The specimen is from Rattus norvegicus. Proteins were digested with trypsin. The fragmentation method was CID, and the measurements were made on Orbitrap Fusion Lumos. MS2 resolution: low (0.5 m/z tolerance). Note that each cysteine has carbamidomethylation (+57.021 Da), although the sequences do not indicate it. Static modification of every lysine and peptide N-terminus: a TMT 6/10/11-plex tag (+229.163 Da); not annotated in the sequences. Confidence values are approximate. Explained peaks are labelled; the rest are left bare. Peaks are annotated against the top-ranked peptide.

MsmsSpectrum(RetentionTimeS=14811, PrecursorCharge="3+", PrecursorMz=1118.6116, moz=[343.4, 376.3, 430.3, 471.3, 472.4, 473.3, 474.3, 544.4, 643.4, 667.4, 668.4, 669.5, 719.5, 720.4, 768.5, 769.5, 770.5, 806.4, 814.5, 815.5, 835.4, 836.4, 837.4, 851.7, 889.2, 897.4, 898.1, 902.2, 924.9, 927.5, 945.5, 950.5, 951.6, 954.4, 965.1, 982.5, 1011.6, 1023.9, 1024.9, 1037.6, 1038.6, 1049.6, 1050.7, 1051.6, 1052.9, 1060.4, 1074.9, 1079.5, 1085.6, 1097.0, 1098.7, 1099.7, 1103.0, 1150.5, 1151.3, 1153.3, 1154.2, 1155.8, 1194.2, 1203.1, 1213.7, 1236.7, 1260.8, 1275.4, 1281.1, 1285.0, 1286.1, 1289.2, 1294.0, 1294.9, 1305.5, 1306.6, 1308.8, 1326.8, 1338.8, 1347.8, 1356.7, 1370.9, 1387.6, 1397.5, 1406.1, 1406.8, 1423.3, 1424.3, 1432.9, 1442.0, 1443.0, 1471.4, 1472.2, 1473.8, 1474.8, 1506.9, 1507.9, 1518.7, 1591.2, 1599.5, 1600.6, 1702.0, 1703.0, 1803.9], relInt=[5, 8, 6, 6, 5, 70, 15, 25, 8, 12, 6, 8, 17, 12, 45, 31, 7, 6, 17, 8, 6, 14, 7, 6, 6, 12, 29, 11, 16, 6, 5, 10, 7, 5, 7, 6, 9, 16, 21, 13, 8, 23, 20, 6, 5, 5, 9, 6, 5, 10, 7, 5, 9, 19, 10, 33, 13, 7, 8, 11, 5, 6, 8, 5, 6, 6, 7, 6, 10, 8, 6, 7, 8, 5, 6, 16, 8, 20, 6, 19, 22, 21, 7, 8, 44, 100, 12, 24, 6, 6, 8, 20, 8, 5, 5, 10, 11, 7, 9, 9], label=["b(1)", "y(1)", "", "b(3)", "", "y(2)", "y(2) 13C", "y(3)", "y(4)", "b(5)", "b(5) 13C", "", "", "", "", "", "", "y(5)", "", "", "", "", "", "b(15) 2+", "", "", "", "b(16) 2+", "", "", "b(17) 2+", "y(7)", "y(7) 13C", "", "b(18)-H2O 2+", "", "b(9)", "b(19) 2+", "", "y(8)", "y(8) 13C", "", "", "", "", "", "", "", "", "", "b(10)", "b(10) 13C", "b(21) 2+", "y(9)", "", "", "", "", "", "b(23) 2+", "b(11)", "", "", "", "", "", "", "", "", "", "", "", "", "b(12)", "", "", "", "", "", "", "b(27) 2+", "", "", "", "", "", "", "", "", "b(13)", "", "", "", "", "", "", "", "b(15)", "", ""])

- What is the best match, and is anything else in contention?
    LGAPVSSGLSDLFDLTSGVGTLSGSYVAPK (99%)

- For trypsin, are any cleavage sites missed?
  Zero.

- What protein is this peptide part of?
  AP-1 complex subunit beta-1 (Ap1b1, P52303), residues 694 to 723.

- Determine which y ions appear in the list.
  y1, y2, y3, y4, y5, y7, y8 and y9.

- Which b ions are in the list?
  b1, b3, b5, b9, b10, b11, b12, b13, b15, b16, b17, b19, b21, b23 and b27.